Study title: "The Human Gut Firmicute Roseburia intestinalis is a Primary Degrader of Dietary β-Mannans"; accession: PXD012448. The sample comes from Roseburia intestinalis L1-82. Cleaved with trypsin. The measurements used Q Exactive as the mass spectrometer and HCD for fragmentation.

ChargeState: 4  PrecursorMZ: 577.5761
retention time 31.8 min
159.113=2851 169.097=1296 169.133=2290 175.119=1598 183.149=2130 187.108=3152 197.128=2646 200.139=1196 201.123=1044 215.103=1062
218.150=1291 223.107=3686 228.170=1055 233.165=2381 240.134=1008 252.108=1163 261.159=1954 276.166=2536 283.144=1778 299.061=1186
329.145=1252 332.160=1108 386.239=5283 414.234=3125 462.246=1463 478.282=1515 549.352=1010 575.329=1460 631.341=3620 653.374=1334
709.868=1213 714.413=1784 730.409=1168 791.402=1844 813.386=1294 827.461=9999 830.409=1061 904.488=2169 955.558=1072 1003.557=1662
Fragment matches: 159.113 [a2], 169.097 [b2-H2O], 169.133 [internal PV-CO], 187.108 [b2], 197.128 [internal PV], 200.139 [y2-H2O], 201.123 [y2-NH3], 218.150 [y2], 228.170 [internal VK], 240.134 [internal APA], 252.108 [internal NH], 332.160 [b3-H2O], 386.239 [y4], 414.234 [y9^2+], 462.246 [internal PINH], 478.282 [y10^2+], 575.329 [internal PINHI], 631.341 [y7], 653.374 [y19^3+], 730.409 [y8], 827.461 [y9], 955.558 [y10]
Peptide call: VSYPINHITN[Deamidated]IVKPVSSAPAAK
Estimated confidence: very weak
Alternative assignments: VSYPIN[Deamidated]HITNIVKPVSSAPAAK, very weak; VSYPINHITNIVKPVSSAPAAK isolated at M+1, very weak
Protein's organism: Roseburia intestinalis
Precursor neutral mass: 2306.275 Da